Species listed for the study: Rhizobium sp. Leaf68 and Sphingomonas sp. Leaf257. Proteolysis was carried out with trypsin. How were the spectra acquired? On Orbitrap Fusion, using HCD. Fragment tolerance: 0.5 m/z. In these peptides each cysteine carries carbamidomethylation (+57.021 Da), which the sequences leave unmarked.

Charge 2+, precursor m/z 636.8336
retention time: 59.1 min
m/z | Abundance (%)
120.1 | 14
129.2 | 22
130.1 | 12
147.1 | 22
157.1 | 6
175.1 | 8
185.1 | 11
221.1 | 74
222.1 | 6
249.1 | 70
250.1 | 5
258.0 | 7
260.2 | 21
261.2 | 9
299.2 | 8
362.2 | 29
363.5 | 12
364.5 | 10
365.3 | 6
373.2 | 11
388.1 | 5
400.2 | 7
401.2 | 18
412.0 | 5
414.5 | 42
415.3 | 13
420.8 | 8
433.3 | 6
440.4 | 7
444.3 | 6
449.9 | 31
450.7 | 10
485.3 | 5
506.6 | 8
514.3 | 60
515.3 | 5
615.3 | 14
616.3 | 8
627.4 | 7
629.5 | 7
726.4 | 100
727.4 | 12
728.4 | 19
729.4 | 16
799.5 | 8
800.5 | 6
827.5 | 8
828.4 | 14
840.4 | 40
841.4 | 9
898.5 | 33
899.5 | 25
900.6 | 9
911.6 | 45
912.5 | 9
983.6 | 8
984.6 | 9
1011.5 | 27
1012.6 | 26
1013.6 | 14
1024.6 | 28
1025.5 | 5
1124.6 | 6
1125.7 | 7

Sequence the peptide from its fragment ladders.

The precursor, m/z 636.8336 with charge state 2+, has neutral mass 1271.653 Da.

y ions, from the C-terminus, starting at water plus a proton (19.018):
y1 175.1: +156.1 = R
y3 401.2: +226.1 = possibly E + P, or L/I + L/I
y4 514.3: +113.1 = L/I
y5 629.5: +115.2 = D
y6 726.4: +96.9 = P
y7 840.4: +114.0 = N
y8 911.6: +71.2 = A
y9 1024.6: +113.0 = L/I
End of the y ladder to MH+: 248.1 = possibly F + T, or M(+15.99) + T

b ladder, starting at 1.007 for a proton, read from the N-terminus:
b2 249.1: +248.1 = possibly F + T, or M(+15.99) + T
b3 362.2: +113.1 = L/I
b4 433.3: +71.1 = A

The steps fix {248.1}LANPDL{226.1}R, where a mass stands for residues that they leave open. Each L may be isoleucine.

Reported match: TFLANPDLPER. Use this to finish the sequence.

Gap 248.1 -> TF (248.116)
Gap 226.1 -> PE (226.095)
The peptide's calculated mass is 1271.651 Da.

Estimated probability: 0.99
Annotated peaks: 120.1 F immonium; 157.1 y1-H2O; 175.1 y1; 221.1 a2; 249.1 b2; 362.2 b3; 401.2 y3; 420.8 y7^2+; 433.3 b4; 514.3 y4; 515.3 y4 iso1; 627.4 b6-NH3; 629.5 y5; 726.4 y6; 727.4 y6 iso1; 840.4 y7; 841.4 y7 iso1; 911.6 y8; 912.5 y8 iso1; 1024.6 y9; 1025.5 y9 iso1